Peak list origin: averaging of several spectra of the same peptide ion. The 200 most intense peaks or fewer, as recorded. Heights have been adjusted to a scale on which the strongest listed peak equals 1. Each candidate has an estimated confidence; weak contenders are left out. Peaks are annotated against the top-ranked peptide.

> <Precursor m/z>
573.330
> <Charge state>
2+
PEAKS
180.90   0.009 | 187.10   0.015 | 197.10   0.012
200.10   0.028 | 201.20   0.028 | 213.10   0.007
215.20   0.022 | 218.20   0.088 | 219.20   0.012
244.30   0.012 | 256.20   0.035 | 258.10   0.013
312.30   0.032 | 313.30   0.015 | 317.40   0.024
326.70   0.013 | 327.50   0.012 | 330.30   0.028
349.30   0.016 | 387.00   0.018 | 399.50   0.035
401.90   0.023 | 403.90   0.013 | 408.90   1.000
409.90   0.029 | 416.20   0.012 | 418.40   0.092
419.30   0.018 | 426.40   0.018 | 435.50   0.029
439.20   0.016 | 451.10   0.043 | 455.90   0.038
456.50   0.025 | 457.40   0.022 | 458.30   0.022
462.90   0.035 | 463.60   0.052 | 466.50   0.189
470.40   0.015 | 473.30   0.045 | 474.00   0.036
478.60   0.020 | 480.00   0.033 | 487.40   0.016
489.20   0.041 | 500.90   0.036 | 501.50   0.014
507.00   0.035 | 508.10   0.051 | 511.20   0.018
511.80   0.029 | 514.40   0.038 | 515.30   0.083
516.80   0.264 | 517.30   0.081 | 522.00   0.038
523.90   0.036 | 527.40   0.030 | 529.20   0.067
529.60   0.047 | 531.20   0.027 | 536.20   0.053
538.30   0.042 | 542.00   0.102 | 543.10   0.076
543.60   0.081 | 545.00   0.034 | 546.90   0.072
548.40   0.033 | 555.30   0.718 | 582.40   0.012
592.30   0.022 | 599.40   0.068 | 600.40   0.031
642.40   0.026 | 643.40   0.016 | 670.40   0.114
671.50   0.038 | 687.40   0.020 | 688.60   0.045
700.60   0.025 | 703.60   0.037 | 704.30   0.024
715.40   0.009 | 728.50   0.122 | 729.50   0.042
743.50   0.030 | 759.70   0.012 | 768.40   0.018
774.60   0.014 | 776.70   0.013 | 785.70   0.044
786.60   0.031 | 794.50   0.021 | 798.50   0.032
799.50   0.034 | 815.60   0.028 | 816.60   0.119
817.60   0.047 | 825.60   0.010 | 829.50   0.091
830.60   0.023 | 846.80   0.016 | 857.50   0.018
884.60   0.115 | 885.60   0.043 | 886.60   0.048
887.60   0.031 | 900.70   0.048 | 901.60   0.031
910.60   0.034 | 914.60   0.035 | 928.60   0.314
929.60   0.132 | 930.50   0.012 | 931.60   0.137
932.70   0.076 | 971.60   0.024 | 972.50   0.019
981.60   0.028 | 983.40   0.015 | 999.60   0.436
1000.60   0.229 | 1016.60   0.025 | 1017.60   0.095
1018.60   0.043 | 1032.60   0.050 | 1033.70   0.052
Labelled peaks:
218.20: y2
317.40: y3
418.40: y4
816.60: y7
408.90: y7++
931.60: y8
466.50: y8++
1032.60: y9
516.80: y9++
215.20: b2
330.30: b3
599.40: b5
728.50: b6
829.50: b7
928.60: b8
999.60: b9
798.50: y7-H2O
799.50: y7-NH3
914.60: y8-NH3
312.30: b3-H2O
910.60: b8-H2O
981.60: b9-H2O
419.30: y4 M+1
600.40: b5 M+1
729.50: b6 M+1
817.60: y7 M+1
830.60: b7 M+1
929.60: b8 M+1
932.70: y8 M+1
1000.60: b9 M+1
Best match: ITDLRETVAK
Match confidence: firm
Elemental formula: C49H88N14O17 | Calculated mass: 1144.6452 Da | Cleavages seen: 8 of 9 | Residues whose order the peaks leave open: L4-R5

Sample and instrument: Sample: Schizosaccharomyces pombe. The fragmentation method was CID. Fragment masses are of low resolution, good to about 0.5 m/z.